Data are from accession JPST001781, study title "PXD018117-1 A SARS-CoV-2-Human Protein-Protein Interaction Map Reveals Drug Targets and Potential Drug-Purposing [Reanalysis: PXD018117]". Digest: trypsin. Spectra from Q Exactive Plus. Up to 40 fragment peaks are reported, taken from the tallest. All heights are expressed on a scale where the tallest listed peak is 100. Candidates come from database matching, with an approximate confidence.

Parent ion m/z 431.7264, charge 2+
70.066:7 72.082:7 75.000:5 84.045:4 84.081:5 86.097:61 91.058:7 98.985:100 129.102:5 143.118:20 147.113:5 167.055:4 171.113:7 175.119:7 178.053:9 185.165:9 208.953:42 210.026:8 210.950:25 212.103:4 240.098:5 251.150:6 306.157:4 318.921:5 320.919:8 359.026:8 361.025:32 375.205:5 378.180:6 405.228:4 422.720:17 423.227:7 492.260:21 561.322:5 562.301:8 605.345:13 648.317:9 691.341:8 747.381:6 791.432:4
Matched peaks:
mz,ion
175.119,y1
306.157,y2
405.228,y3
492.260,y4
605.345,y5
240.098,b2-H2O
422.720,p-H2O++
72.082,immonium V
84.045,immonium E-H2O
86.097,immonium L/I
Top hit: QEISVMR - 99%
Modified residues: none
Calculated mass: 861.4378 Da
Precursor error: +0.5 ppm
Intensity explained: 27%
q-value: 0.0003
Precursor neutral mass: 861.438 Da